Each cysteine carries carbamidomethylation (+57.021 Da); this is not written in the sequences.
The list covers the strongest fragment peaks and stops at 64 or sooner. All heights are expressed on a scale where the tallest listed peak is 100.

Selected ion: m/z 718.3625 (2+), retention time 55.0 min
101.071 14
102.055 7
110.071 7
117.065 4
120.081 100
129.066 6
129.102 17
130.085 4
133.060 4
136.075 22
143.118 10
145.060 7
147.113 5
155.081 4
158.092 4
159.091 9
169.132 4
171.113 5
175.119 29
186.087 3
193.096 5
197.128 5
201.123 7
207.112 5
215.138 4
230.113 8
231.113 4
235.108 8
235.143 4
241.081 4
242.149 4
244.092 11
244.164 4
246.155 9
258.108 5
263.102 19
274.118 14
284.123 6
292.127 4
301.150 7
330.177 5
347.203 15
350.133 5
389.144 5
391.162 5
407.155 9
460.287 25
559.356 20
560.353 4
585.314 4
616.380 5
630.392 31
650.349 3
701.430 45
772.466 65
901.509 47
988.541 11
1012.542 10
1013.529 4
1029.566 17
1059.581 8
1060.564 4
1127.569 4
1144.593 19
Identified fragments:
- 175.119: y1
- 246.155: y2
- 347.203: y3
- 460.287: y4
- 559.356: y5
- 630.392: y6
- 701.430: y7
- 772.466: y8
- 901.509: y9
- 1029.566: y10
- 1144.593: y11
- 145.060: b2
- 292.127: b3
- 407.155: b4
- 158.092: y1-NH3
- 330.177: y3-NH3
- 1012.542: y10-NH3
- 1127.569: y11-NH3
- 274.118: b3-H2O
- 389.144: b4-H2O
- 117.065: a2
- 143.118: int(AV-CO)
- 171.113: int(AV)
- 197.128: int(LT-H2O)
- 207.112: int(SF-CO)
- 215.138: int(LT)
- 230.113: int(QE-CO)
- 235.108: int(SF)
- 242.149: int(AAV)
- 244.092: int(DQ)
- 258.108: int(QE)
- 263.102: int(FD)
- 350.133: int(SFD)
- 391.162: int(FDQ)
- 101.071: Q immonium
- 102.055: E immonium
- 120.081: F immonium
Potential peptides: {"GSFDQEAAAVLTAR": "confident"}
Elemental formula: C61H98N18O22; Calculated monoisotopic mass: 1434.7103 Da; Precursor error: +0.1 ppm; Intensity explained: 78%; Bond coverage: 12 of 13; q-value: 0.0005; Protein: Protein transport protein SEC23 (Sec23, B7FP49); Protein's organism: Phaeodactylum tricornutum; Neutral mass: 1434.710 Da; Stretches of unproven order: G1-S2

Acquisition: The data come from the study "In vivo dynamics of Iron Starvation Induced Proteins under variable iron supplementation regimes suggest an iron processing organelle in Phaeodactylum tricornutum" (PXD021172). Source species: Phaeodactylum tricornutum. The digest was prepared with trypsin. Note that the instrument was Q Exactive Plus.